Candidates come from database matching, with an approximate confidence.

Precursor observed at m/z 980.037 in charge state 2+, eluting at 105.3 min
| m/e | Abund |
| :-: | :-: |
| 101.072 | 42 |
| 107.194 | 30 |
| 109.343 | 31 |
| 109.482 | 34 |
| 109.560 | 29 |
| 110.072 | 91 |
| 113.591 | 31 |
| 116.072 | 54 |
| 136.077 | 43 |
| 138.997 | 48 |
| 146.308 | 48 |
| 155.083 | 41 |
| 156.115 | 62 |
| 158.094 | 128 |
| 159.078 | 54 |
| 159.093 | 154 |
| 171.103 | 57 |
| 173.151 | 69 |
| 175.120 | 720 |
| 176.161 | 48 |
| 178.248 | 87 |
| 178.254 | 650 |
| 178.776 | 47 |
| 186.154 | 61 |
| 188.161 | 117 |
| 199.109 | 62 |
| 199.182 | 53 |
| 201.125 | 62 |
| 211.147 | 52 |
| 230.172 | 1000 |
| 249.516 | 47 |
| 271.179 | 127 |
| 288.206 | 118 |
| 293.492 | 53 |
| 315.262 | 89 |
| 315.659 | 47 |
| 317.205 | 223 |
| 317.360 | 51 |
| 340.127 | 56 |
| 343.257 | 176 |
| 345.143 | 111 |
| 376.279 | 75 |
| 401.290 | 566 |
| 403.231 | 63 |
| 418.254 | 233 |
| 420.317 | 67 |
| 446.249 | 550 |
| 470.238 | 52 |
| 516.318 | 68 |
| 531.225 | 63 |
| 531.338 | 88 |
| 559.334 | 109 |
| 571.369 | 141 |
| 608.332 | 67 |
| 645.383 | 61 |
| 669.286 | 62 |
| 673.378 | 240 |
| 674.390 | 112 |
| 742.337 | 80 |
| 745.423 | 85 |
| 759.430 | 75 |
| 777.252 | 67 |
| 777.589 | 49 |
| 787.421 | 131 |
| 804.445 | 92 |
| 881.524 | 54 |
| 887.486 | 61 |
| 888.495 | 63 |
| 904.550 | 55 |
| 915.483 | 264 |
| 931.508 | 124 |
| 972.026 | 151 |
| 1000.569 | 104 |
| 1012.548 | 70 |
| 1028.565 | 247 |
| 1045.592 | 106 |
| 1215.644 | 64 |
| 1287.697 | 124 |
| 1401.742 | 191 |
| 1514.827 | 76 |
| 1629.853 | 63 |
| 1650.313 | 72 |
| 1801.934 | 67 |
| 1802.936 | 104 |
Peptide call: [TMT6plex]-SELNNQLWASADILR [99%]
Mods: a TMT 6/10/11-plex tag on the N-terminus; Formula: C83[13C]4H140N23[15N]O27; Calculated mass: 1958.0424 Da; Bond coverage: 13 of 14; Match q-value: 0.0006; Protein's organism: Desulfitobacterium hafniense; Precursor neutral mass: 1958.059 Da
Assigned peaks: 230.172 is intact tag, 175.120 is y1, 401.290 is y3, 446.249 is b2, 915.483 is b6, 1028.565 is b7, 673.378 is b4, 418.254 is a2, 317.205 is b1, 159.093 is imm. W, 787.421 is b5, 158.094 is y1-NH3, 271.179 is y2-NH3, 931.508 is y8, 288.206 is y2, 674.390 is y6, 345.143 is ASAD internal, 559.334 is b3, 1000.569 is a7, 531.338 is a3, 745.423 is y7, 759.430 is a5, 516.318 is y4, 888.495 is a6 iso1, 887.486 is a6, 645.383 is a4, 159.078 is AS internal, 470.238 is LNNQ internal, 101.072 is imm. Q

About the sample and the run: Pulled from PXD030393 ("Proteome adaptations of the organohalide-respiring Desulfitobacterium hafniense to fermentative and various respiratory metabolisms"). Source species: Desulfitobacterium hafniense DCB-2. Sample details: strain: DCB-2; material: cells; extract: OFF-Gel peptide fraction; fraction: 01. Peptides were produced with trypsin as the protease. MS instrument: Orbitrap Fusion Lumos | fragmentation: HCD.